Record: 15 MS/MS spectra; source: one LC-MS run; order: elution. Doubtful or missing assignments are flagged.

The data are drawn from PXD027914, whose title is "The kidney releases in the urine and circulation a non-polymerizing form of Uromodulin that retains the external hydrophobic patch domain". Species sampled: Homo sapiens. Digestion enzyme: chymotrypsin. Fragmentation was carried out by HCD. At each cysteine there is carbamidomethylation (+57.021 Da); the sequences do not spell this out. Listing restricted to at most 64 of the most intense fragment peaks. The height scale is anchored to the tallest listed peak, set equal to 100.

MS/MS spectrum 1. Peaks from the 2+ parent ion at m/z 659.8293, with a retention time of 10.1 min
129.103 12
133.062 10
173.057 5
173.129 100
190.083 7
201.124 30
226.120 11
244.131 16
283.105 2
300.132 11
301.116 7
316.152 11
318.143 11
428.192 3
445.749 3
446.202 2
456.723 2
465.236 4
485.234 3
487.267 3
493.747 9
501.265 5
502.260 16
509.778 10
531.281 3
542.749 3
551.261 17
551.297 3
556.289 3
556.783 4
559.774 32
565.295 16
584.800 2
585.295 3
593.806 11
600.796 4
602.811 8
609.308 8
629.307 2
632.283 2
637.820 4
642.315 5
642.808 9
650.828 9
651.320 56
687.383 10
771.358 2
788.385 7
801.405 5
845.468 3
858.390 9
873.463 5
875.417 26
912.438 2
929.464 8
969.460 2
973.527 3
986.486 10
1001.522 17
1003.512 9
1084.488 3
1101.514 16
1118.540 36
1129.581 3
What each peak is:
133.062: y1
190.083: y2
318.143: y3
446.202: y4
632.283: y5
788.385: y6
875.417: y7
1003.512: y8
502.260: y8^2
1118.540: y9
559.774: y9^2
609.308: y10^2
201.124: b2
316.152: b3
531.281: b5
687.383: b6
873.463: b7
1001.522: b8
501.265: b8^2
1129.581: b9
565.295: b9^2
593.806: b10^2
173.057: y2-NH3
300.132: y3-H2O
301.116: y3-NH3
428.192: y4-H2O
771.358: y6-NH3
858.390: y7-NH3
986.486: y8-NH3
493.747: y8-NH3^2
1101.514: y9-NH3
551.261: y9-NH3^2
600.796: y10-NH3^2
556.289: b9-H2O^2
556.783: b9-NH3^2
584.800: b10-H2O^2
585.295: b10-NH3^2
173.129: a2
845.468: a7
973.527: a8
650.828: parent-H2O^2
651.320: parent-NH3^2
244.131: int(DK)
487.267: int(DKSR)
Possible identities:
1. TVDKSRWQQGN | high
Mods: none; Monoisotopic mass: 1317.6426 Da; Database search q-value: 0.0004

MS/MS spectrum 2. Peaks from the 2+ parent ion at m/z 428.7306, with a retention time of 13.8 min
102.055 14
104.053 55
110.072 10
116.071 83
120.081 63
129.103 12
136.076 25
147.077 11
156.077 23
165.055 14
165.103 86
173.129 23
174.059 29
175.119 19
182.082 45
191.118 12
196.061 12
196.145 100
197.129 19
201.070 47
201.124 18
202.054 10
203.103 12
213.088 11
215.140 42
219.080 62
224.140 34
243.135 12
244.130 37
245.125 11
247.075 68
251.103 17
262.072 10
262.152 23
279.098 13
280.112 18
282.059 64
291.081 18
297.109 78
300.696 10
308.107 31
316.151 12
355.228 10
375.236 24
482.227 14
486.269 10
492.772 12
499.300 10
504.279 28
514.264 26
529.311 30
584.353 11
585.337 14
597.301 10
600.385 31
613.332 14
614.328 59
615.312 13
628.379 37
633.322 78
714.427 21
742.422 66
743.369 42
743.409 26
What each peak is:
147.077: y1
244.130: y2
499.300: y4
614.328: y5
743.369: y6
243.135: b2
514.264: b4
613.332: b5
597.301: y5-NH3
215.140: a2
486.269: a4
585.337: a5
102.055: E immonium
Possible identities:
1. LEDRVPQ | fairly high
Mods: none; Monoisotopic mass: 855.4450 Da; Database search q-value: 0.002

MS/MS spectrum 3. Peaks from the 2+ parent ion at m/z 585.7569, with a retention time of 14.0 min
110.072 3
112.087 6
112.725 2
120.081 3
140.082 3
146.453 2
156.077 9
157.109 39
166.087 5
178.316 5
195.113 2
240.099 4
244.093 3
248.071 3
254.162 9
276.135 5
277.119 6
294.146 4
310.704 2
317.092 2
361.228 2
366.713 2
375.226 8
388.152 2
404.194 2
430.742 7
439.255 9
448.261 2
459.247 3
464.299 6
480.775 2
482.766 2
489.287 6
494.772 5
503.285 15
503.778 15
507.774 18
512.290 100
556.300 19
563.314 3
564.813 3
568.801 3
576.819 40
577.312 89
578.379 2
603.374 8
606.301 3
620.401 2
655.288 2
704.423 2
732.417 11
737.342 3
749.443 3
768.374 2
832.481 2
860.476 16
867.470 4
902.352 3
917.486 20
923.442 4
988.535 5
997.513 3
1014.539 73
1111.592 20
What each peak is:
156.077: y1
606.301: y5
737.342: y6
923.442: y8
248.071: b2
902.352: b8
317.092: b3-H2O
110.072: H immonium
Possible identities:
1. SCSVMHEALH | very low

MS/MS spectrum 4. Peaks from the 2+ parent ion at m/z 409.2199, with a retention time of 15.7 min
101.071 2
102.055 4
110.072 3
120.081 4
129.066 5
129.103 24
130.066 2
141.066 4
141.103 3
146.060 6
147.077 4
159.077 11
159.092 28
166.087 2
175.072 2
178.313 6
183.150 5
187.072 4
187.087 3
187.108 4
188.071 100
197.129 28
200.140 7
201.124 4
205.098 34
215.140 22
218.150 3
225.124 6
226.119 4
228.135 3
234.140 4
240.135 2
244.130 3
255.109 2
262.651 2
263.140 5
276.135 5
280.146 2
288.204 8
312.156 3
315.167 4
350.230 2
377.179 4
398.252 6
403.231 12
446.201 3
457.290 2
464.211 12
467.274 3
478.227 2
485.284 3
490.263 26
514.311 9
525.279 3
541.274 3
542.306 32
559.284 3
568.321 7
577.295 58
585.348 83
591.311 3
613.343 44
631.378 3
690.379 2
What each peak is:
205.098: y1
276.135: y2
398.252: b3
485.284: b4
542.306: b5
613.343: b6
187.087: y1-H2O
467.274: b4-H2O
234.140: b4-H2O^2
525.279: b5-NH3
262.651: b5-H2O^2
263.140: b5-NH3^2
457.290: a4
514.311: a5
585.348: a6
101.071: Q immonium
159.092: W immonium
Possible identities:
1. RLQSGAW | medium
2. ALRGSGAW | very low
The fragments do not clearly separate these candidates.

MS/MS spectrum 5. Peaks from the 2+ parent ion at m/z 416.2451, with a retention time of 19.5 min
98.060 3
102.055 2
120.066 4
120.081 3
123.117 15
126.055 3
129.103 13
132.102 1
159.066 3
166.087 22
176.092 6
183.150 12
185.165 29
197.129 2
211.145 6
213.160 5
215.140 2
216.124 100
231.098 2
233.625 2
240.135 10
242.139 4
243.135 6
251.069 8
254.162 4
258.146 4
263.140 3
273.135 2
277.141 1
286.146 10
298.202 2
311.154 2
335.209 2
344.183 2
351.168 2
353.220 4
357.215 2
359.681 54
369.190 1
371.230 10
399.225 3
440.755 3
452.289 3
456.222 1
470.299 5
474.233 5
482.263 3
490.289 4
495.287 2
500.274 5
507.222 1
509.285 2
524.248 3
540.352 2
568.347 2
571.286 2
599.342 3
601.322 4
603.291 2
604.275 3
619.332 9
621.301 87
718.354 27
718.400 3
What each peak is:
120.066: y1
490.289: y4
619.332: y5
718.400: y6
213.160: b2
470.299: b4
102.055: y1-H2O
231.098: y2-H2O
344.183: y3-H2O
601.322: y5-H2O
452.289: b4-H2O
185.165: a2
Possible identities:
1. LVEKLET | fairly high
Mods: none; Monoisotopic mass: 830.4749 Da; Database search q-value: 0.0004

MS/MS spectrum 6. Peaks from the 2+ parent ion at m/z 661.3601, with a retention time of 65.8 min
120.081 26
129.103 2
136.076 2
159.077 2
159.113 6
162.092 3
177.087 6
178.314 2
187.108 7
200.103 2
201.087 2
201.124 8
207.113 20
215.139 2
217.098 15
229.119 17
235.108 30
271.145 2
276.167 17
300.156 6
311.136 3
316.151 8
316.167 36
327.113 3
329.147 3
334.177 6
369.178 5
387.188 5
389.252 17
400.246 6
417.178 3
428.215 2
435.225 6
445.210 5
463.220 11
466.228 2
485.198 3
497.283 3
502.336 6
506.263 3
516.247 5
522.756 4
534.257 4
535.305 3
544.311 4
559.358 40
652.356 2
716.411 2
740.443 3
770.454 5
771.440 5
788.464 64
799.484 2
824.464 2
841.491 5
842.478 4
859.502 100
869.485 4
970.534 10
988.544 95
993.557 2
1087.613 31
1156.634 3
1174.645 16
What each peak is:
276.167: y2
389.252: y3
502.336: y4
559.358: y5
788.464: y7
859.502: y8
988.544: y9
1087.613: y10
544.311: y10^2
1174.645: y11
235.108: b2
334.177: b3
463.220: b4
534.257: b5
770.454: y7-H2O
771.440: y7-NH3
841.491: y8-H2O
842.478: y8-NH3
970.534: y9-H2O
535.305: y10-H2O^2
1156.634: y11-H2O
217.098: b2-H2O
316.167: b3-H2O
445.210: b4-H2O
516.247: b5-H2O
207.113: a2
435.225: a4
506.263: a5
652.356: parent-H2O^2
159.077: int(TG)
159.113: int(SV-CO)
187.108: int(SV)
200.103: int(AQ)
201.087: int(EA)
201.124: int(VE-CO)
229.119: int(VE)
300.156: int(VEA)
311.136: int(EAQ-H2O)
316.151: int(SVE)
329.147: int(EAQ)
387.188: int(SVEA)
428.215: int(VEAQ)
120.081: F immonium
Possible identities:
1. FSVEAQTGIIRT | high
Mods: none; Monoisotopic mass: 1320.7038 Da; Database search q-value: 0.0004

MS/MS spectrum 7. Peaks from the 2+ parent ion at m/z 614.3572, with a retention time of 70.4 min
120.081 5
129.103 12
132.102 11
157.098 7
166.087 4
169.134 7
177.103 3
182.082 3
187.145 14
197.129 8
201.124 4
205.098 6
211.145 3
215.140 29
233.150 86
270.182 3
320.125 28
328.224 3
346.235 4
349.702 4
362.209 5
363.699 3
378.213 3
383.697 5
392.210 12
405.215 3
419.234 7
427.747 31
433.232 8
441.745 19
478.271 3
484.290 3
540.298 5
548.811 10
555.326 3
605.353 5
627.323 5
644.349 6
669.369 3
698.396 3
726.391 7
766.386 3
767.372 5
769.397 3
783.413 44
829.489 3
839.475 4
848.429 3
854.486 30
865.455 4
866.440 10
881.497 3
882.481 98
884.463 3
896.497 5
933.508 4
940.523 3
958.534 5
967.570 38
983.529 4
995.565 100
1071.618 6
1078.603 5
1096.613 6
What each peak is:
132.102: y1
233.150: y2
346.235: y3
829.489: y7
958.534: y8
1071.618: y9
157.098: b2
270.182: b3
555.326: b5
669.369: b6
783.413: b7
392.210: b7^2
882.481: b8
441.745: b8^2
995.565: b9
1096.613: b10
548.811: b10^2
215.140: y2-H2O
328.224: y3-H2O
940.523: y8-H2O
766.386: b7-NH3
383.697: b7-NH3^2
865.455: b8-NH3
433.232: b8-NH3^2
1078.603: b10-H2O
540.298: b10-NH3^2
129.103: a2
854.486: a8
967.570: a9
605.353: parent-H2O^2
Possible identities:
1. GVLERNNVITL | high
Mods: none; Monoisotopic mass: 1226.6983 Da; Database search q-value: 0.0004

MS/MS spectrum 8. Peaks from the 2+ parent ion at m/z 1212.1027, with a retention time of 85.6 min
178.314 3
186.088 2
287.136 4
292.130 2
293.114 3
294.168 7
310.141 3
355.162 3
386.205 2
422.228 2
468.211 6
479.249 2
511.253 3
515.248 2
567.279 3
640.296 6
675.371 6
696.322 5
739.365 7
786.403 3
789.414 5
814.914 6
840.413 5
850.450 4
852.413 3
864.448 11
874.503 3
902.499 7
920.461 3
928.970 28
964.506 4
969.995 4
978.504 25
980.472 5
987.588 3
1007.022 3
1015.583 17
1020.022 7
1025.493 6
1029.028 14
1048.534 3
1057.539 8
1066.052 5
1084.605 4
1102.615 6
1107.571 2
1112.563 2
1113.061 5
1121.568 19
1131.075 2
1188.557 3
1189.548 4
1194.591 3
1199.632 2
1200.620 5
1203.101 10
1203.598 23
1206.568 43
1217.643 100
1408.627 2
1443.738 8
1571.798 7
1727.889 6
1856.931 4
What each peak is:
310.141: y2
468.211: y4
567.279: y5
696.322: y6
852.413: y8
980.472: y9
1206.568: y11
1408.627: y13
294.168: b2
422.228: b3
479.249: b4
675.371: b6
789.414: b7
902.499: b8
1015.583: b9
1102.615: b10
1217.643: b11
1443.738: b13
1571.798: b14
786.403: b14^2
814.914: b15^2
1727.889: b16
864.448: b16^2
1856.931: b17
928.970: b17^2
978.504: b18^2
1029.028: b19^2
1057.539: b20^2
1121.568: b21^2
292.130: y2-H2O
293.114: y2-NH3
1188.557: y11-H2O
1189.548: y11-NH3
1084.605: b10-H2O
1199.632: b11-H2O
1200.620: b11-NH3
920.461: b17-NH3^2
969.995: b18-NH3^2
1020.022: b19-H2O^2
1048.534: b20-H2O^2
1112.563: b21-H2O^2
1113.061: b21-NH3^2
874.503: a8
987.588: a9
1203.101: parent-H2O^2
1203.598: parent-NH3^2
186.088: int(QG)
287.136: int(TGQ)
355.162: int(PEQ)
386.205: int(VTGQ)
511.253: int(PEQGV)
640.296: int(PEQGVE)
Possible identities:
1. HRQGPVNLLSDPEQGVEVTGQY | high
Mods: none; Monoisotopic mass: 2422.1877 Da; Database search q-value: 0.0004

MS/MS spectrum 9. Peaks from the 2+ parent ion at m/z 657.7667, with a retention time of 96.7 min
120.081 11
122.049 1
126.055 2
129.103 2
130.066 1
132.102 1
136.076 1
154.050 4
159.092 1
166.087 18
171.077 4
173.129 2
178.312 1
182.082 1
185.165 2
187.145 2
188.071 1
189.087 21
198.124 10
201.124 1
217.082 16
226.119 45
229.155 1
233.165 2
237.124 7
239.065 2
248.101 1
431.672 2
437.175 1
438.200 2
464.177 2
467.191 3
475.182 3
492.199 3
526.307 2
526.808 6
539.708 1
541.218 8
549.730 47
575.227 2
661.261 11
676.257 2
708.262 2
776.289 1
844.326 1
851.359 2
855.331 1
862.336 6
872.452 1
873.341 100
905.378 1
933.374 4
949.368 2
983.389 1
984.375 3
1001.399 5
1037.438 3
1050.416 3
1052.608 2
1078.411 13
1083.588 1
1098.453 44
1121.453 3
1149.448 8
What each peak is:
166.087: y1
237.124: y2
475.182: y4
661.261: y5
776.289: y6
873.341: y7
1001.399: y8
1098.453: y9
217.082: b2
1078.411: b9
1149.448: b10
855.331: y7-H2O
983.389: y8-H2O
984.375: y8-NH3
189.087: a2
1050.416: a9
1121.453: a10
198.124: int(PQ-CO)
226.119: int(PQ)
239.065: int(SE(na))
438.200: int(PQPD)
708.262: int(PDWSE(na)A)
120.081: F immonium
159.092: W immonium
Possible identities:
1. SEPQPDWSEAF and a sodium ion in place of a proton (+21.982 Da), position not fixed by the fragments | fairly high

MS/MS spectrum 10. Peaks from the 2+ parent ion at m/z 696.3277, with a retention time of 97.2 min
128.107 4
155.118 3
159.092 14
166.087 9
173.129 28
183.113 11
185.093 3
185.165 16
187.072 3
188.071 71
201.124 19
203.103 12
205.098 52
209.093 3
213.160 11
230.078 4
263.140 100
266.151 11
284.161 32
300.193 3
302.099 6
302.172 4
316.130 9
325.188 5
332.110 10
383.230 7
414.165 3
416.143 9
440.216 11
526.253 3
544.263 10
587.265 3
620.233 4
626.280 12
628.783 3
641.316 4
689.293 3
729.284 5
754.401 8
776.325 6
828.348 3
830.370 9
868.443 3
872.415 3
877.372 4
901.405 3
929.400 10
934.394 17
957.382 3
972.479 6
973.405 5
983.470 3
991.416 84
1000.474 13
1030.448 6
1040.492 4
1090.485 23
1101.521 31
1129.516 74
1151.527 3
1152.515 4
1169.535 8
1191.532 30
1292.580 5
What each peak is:
166.087: y1
263.140: y2
414.165: y3
689.293: y5
776.325: y6
877.372: y7
934.394: y8
991.416: y9
1090.485: y10
1191.532: y11
1292.580: y12
201.124: b2
302.172: b3
1129.516: b11
973.405: y9-H2O
183.113: b2-H2O
284.161: b3-H2O
383.230: b4-H2O
173.129: a2
1101.521: a11
185.093: int(TT-H2O)
203.103: int(TT)
Possible identities:
1. VTTVGGTSFQEPF with a sodium ion in place of a proton (+21.982 Da); the site is not settled | fairly high

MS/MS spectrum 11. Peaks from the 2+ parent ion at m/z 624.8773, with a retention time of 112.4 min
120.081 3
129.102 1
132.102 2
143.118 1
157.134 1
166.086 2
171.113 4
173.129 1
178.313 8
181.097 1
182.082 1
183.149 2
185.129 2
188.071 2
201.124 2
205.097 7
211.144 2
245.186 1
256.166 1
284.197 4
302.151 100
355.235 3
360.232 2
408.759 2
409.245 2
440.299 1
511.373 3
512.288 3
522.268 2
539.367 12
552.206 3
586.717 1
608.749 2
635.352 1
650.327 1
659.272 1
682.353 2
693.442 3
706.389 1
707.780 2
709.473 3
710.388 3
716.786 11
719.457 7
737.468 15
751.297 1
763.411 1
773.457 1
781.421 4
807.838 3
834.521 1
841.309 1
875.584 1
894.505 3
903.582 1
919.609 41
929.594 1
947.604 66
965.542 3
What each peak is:
205.097: y1
302.151: y2
512.288: y4
710.388: y6
440.299: b4
539.367: b5
737.468: b7
834.521: b8
947.604: b9
719.457: b7-H2O
360.232: b7-H2O^2
408.759: b8-H2O^2
929.594: b9-H2O
511.373: a5
709.473: a7
919.609: a9
143.118: int(VA-CO)
171.113: int(VA)
183.149: int(PL-CO)
211.144: int(PL)
284.197: int(IVA)
409.245: int(PTPL)
Possible identities:
1. RIVAVPTPLPW | high
Mods: none; Monoisotopic mass: 1247.7390 Da; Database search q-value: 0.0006

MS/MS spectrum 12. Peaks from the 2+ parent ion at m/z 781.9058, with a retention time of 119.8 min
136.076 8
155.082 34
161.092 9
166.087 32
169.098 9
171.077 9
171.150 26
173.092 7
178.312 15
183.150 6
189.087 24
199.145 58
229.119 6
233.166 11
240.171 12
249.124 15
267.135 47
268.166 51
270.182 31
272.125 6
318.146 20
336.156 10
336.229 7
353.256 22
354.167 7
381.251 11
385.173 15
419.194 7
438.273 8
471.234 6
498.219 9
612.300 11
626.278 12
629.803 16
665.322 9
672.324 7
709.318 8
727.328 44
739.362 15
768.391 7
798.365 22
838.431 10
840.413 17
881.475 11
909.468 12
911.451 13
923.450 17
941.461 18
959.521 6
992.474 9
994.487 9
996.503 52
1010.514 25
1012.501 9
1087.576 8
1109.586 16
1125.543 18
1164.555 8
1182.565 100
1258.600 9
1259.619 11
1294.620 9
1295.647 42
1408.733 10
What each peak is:
498.219: y5
626.278: y6
739.362: y7
838.431: y8
909.468: y9
1010.514: y10
1125.543: y11
1182.565: y12
1295.647: y13
1408.733: y14
155.082: b2
268.166: b3
381.251: b4
438.273: b5
1259.619: b13
1164.555: y12-H2O
240.171: a3
353.256: a4
Possible identities:
1. GPLLGDTAVIQGDTAL with a sodium ion in place of a proton (+21.982 Da) (unlocalised) | fairly high
Likely co-fragmented peptide: VVAPATDGGLNLTSTF/2 at m/z 781.91, with y1 166.087, b2 199.145, y2 267.135, b3 270.182, y3 354.167, b9 768.391, b10 881.475

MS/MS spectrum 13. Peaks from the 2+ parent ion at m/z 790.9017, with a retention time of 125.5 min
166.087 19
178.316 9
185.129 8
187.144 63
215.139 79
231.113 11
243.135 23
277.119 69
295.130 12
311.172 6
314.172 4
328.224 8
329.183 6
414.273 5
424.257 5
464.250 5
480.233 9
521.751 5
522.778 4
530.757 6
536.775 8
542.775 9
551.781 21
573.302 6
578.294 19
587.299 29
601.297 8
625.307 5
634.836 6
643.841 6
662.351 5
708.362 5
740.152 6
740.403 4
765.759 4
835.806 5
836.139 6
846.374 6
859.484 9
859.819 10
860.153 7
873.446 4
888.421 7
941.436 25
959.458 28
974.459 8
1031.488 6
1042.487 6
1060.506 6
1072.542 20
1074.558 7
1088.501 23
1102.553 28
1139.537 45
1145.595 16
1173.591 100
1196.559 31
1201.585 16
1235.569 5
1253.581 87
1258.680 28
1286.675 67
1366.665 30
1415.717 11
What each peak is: none
Possible identities: not identified

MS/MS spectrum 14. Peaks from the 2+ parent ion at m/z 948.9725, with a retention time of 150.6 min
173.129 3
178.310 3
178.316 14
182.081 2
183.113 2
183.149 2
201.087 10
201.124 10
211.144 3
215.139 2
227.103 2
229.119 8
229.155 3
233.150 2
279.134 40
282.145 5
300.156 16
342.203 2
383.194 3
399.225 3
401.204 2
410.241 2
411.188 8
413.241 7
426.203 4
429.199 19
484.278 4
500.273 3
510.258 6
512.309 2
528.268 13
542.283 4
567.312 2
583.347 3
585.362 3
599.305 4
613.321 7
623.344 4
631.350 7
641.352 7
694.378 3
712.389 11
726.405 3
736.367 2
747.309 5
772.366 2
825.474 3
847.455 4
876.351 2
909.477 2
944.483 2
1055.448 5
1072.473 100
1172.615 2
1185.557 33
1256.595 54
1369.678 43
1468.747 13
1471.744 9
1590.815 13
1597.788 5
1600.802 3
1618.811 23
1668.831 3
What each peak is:
182.081: y1
279.134: y2
426.203: y3
876.351: y7
1072.473: y9
1185.557: y10
1256.595: y11
1369.678: y12
1468.747: y13
1597.788: y14
1668.831: y15
229.119: b2
300.156: b3
429.199: b4
528.268: b5
641.352: b6
712.389: b7
825.474: b8
1172.615: b11
1471.744: b14
1618.811: b15
1055.448: y9-NH3
282.145: b3-H2O
411.188: b4-H2O
510.258: b5-H2O
623.344: b6-H2O
694.378: b7-H2O
1600.802: b15-H2O
201.124: a2
401.204: a4
500.273: a5
1590.815: a15
183.149: int(LP-CO)
201.087: int(AE)
211.144: int(LP)
342.203: int(EVI)
399.225: int(VAEV)
413.241: int(AEVI)
Possible identities:
1. EVAEVIALPVEQGNFPY with a sodium ion in place of a proton (+21.982 Da); the site is not settled | fairly high

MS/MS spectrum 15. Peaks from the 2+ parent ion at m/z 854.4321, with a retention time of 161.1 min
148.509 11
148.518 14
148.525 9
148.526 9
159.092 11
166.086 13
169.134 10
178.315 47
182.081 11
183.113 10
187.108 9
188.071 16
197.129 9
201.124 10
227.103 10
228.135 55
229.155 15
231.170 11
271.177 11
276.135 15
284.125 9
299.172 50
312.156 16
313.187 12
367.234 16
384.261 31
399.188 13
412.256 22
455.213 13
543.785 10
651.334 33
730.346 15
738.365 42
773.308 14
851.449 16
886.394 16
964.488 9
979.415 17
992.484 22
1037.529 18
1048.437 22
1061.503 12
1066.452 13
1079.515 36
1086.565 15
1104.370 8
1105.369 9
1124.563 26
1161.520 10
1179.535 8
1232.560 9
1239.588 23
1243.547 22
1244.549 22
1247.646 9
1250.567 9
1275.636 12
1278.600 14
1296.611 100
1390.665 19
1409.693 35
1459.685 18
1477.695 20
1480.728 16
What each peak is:
231.170: y2
455.213: y4
651.334: y6
738.365: y7
851.449: y8
1037.529: y9
1124.563: y10
1239.588: y11
1296.611: y12
1409.693: y13
1480.728: y14
228.135: b3
299.172: b4
412.256: b5
1390.665: b14
1477.695: b15
1278.600: y12-H2O
1459.685: b15-H2O
271.177: a4
384.261: a5
169.134: int(PV-CO)
183.113: int(IS-H2O)
187.108: int(SV)
197.129: int(PV)
201.124: int(IS)
159.092: W immonium
Possible identities:
1. AGVALGDSWISPVDSVL and a sodium ion in place of a proton (+21.982 Da), position not fixed by the fragments | fairly high